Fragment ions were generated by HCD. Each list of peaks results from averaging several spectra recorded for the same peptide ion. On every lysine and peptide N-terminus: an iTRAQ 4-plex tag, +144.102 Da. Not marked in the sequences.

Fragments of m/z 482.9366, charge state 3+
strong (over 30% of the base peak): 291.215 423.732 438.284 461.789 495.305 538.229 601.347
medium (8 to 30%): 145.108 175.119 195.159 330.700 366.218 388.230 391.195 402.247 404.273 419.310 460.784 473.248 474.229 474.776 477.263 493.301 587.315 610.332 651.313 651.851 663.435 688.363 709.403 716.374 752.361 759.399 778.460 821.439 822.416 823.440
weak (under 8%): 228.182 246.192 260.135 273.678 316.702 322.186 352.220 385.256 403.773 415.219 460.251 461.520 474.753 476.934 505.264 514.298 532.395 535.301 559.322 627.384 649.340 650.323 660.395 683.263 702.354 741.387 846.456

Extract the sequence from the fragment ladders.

The precursor at m/z 482.9366 with charge 3+ has a neutral mass of 1445.788 Da.

We read the y series from the C-terminus, starting from water plus a proton (19.018):
y1 291.215: +272.197 = K(+144.10)
y2 438.284: +147.069 = F
y3 601.347: +163.063 = Y
y4 716.374: +115.027 = D
Gap between the last y ion and the whole peptide (MH+): 730.42 = an unread stretch

Reading from the N-terminal end, the b series starts at a proton (1.007):
b ion 660.395: +659.388 = an unread stretch
b ion 846.456: +186.061 = maybe W, or A + D, or E + G; order not shown
Delta mass, final b ion to full peptide (MH+ minus water): 582.33 = an unread stretch

The complement of y 716.374 lies 71.03 from b 660.395: A

Result: (659.388 Da)ADYFK, incomplete where a mass is shown.

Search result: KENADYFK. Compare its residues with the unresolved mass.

(itraq4)-K(itraq4)EN weighs 659.385, for the gap of 659.388.
The peptide's calculated mass is 1445.788 Da.

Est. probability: 99%
Matched peaks: 145.11: whole tag, 273.68: b2(2+), 291.22: y1, 322.19: b3-17(2+), 330.70: b3(2+), 366.22: b4(2+), 415.22: b5-17(2+), 423.73: b5(2+), 438.28: y2, 476.93: precursor-18(3+), 477.26: precursor-17(3+), 505.26: b6(2+), 601.35: y3, 660.40: b3, 716.37: y4, 846.46: b5